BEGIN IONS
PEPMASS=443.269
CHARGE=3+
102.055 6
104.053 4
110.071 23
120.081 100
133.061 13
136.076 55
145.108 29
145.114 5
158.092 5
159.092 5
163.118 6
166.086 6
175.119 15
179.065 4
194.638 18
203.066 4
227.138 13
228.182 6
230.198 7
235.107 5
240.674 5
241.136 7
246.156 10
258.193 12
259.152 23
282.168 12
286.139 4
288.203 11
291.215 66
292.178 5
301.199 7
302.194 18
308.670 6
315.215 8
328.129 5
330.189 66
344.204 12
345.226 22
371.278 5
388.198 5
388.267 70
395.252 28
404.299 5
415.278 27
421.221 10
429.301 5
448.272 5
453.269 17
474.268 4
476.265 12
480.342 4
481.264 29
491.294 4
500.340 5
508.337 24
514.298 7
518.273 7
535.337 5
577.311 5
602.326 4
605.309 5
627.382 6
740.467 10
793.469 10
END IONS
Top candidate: [iTRAQ4plex]-HLLLGDFPK[iTRAQ4plex]
Match confidence: firm, 99%
Also possible: none
Elemental formula: C58[13C]6H102N14[15N]2O14
Monoisotopic mass: 1326.7903 Da
Intensity explained: 42%
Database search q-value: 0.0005
Protein match: Lysocardiolipin acyltransferase 1 (Lclat1, Q3UN02)
Species: Mus musculus
Observed mass: 1326.785 Da
Residues whose order the peaks leave open: L4-D6
Explained peaks: 291.215 y1 | 388.267 y2 | 194.638 y2^2 | 535.337 y3 | 282.168 b1 | 395.252 b2 | 508.337 b3 | 793.469 b6 | 480.342 a3 | 286.139 LGD internal | 110.071 Imm-H | 120.081 Imm-F | 145.108 cleaved tag

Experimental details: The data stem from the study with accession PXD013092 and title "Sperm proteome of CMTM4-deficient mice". Source organism: Mus musculus. Sample details: material: sperm; itraq mix: Cmtm4 knockout and wild type. Digestion protease: trypsin. MS used: Q Exactive.